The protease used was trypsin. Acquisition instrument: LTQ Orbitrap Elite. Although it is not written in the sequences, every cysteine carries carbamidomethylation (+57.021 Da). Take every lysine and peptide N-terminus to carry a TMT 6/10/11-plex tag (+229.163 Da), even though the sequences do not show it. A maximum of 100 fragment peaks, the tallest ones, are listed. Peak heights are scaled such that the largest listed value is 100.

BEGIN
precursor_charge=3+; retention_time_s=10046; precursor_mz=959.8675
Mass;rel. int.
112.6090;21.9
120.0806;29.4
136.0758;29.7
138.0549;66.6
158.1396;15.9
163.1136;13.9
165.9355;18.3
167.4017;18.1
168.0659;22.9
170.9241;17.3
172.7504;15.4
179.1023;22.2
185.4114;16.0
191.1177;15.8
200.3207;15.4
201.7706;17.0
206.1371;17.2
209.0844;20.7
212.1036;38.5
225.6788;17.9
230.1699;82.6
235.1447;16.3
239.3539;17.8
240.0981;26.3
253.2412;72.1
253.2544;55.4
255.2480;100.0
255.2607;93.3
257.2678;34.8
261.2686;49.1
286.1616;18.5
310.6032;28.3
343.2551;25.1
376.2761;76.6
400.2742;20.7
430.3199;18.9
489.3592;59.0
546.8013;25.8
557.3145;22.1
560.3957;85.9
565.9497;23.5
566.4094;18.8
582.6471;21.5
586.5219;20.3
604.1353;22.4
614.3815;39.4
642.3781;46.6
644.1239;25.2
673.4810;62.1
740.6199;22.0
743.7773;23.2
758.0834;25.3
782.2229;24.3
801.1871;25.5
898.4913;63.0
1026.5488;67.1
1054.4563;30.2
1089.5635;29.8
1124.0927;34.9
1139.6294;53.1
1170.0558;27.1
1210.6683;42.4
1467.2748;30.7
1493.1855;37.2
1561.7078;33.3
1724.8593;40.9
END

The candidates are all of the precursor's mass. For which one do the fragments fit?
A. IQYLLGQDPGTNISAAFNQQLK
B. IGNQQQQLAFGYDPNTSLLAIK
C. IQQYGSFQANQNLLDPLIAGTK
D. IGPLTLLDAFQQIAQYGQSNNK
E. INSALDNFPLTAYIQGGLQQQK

It's B: IGNQQQQLAFGYDPNTSLLAIK. b and y ions that find a matching peak: 3 for A, 11 for B, 2 for C, 3 for D and 2 for E.

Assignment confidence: 0.99
Assignments:
ion	m/z
y_1	376.2761
y_2	489.3592
y_3	560.3957
y_4	673.4810
b_1	343.2551
b_2	400.2742
b_4	642.3781
b_6	898.4913
b_7	1026.5488
b_8	1139.6294
b_9	1210.6683
a_4	614.3815
immonium F	120.0806
immonium Y	136.0758
tag ion	230.1699